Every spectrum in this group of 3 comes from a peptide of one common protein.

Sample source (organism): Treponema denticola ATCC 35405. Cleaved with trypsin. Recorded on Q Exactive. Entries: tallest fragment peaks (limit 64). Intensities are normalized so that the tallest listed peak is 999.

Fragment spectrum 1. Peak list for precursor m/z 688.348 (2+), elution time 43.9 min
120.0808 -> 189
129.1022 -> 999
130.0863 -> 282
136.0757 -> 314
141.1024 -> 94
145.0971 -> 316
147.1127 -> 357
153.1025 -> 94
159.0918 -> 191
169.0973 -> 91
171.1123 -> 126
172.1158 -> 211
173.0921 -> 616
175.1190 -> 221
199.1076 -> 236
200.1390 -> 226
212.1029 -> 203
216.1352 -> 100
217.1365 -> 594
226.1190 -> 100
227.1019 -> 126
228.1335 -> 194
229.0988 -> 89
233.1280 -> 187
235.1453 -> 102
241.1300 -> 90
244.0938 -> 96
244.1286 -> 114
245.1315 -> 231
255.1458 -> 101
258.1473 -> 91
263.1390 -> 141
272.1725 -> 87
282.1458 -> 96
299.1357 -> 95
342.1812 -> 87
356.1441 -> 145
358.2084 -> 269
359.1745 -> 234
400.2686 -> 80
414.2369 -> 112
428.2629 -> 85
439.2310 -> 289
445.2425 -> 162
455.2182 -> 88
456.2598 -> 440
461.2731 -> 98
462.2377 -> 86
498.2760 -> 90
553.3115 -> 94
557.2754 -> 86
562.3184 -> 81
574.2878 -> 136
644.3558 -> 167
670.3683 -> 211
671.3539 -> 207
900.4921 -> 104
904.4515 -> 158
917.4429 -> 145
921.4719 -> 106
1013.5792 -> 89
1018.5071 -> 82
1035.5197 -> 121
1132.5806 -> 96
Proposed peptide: TAAPNSFIESPNK (0.99)
Marked peaks: 147.1127 y1, 358.2084 y3, 445.2425 y4, 574.2878 y5, 921.4719 y8, 1035.5197 y9, 1132.5806 y10, 173.0921 b2, 244.1286 b3, 455.2182 b5, 129.1022 y1-H2O, 130.0863 y1-NH3, 904.4515 y8-NH3, 226.1190 b3-H2O, 145.0971 a2, 216.1352 a3, 299.1357 PNS internal, 462.2377 NSFI internal, 120.0808 imm. F

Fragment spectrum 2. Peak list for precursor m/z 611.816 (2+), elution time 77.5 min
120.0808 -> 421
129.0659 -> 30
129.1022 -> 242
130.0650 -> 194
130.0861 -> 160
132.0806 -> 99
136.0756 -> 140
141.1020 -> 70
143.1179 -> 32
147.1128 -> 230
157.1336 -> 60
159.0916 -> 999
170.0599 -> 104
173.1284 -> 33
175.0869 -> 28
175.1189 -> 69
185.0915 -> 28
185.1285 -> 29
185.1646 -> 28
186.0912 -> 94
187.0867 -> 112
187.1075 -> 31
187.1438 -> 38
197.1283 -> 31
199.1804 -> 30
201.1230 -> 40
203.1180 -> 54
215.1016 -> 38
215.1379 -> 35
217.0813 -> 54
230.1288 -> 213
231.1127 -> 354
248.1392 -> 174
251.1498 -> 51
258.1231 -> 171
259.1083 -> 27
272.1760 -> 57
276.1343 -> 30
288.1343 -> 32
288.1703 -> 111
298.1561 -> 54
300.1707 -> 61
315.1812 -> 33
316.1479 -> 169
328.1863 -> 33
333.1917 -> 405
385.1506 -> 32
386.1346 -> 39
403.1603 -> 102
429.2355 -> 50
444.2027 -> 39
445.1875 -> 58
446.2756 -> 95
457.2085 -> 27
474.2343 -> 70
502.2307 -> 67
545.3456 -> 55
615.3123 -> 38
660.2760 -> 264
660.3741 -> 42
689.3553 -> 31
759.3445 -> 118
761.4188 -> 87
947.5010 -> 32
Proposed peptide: QFWTDVIWK (0.99)
Marked peaks: 147.1128 y1, 333.1917 y2, 446.2756 y3, 545.3456 y4, 660.3741 y5, 761.4188 y6, 947.5010 y7, 276.1343 b2, 129.1022 y1-H2O, 130.0861 y1-NH3, 315.1812 y2-H2O, 258.1231 b2-H2O, 259.1083 b2-NH3, 444.2027 b3-H2O, 445.1875 b3-NH3, 660.2760 b5-H2O, 759.3445 b6-H2O, 248.1392 a2, 187.1075 DV-CO internal, 215.1016 DV internal, 217.0813 TD internal, 272.1760 IW-CO internal, 288.1343 WT internal, 300.1707 IW internal, 316.1479 TDV internal, 328.1863 DVI internal, 385.1506 WTD-H2O internal, 403.1603 WTD internal, 429.2355 TDVI internal, 502.2307 WTDV internal, 120.0808 imm. F, 159.0916 imm. W

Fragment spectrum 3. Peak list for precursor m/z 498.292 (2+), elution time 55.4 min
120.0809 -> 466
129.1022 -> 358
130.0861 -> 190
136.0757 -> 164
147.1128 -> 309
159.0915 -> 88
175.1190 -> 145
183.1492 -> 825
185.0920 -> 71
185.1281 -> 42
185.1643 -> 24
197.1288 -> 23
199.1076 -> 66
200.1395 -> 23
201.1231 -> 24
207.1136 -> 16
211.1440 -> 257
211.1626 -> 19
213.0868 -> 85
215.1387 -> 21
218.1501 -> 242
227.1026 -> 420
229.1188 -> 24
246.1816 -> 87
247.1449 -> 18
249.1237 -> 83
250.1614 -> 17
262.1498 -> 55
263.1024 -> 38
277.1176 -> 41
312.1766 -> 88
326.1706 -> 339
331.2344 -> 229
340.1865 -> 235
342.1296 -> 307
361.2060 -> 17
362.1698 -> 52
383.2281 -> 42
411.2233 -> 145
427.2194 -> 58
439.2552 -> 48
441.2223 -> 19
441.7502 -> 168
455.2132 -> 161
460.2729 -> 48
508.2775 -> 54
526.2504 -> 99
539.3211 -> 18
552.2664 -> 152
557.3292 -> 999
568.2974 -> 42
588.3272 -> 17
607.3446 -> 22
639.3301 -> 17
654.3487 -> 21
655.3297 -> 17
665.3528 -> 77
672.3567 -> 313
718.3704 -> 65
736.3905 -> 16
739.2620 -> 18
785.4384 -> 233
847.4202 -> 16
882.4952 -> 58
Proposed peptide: LPIDPEIAK (0.99)
Marked peaks: 147.1128 y1, 218.1501 y2, 331.2344 y3, 460.2729 y4, 557.3292 y5, 672.3567 y6, 785.4384 y7, 882.4952 y8, 441.7502 y8++, 211.1440 b2, 439.2552 b4, 665.3528 b6, 129.1022 y1-H2O, 130.0861 y1-NH3, 200.1395 y2-H2O, 201.1231 y2-NH3, 539.3211 y5-H2O, 654.3487 y6-H2O, 655.3297 y6-NH3, 183.1492 a2, 185.0920 DP-CO internal, 185.1281 IA internal, 199.1076 PE-CO internal, 213.0868 DP internal, 227.1026 PE internal, 229.1188 ID internal, 326.1706 PID internal, 340.1865 PEI internal, 342.1296 DPE internal, 411.2233 PEIA internal, 455.2132 IDPE internal, 552.2664 PIDPE internal

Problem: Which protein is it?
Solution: Iron-sulfur cluster carrier protein (TDE_2518, Q73JW9).

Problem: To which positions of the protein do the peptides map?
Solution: TAAPNSFIESPNK (20-32), QFWTDVIWK (136-144), LPIDPEIAK (243-251).

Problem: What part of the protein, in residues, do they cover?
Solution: In residues: 31 of 276, or 11%.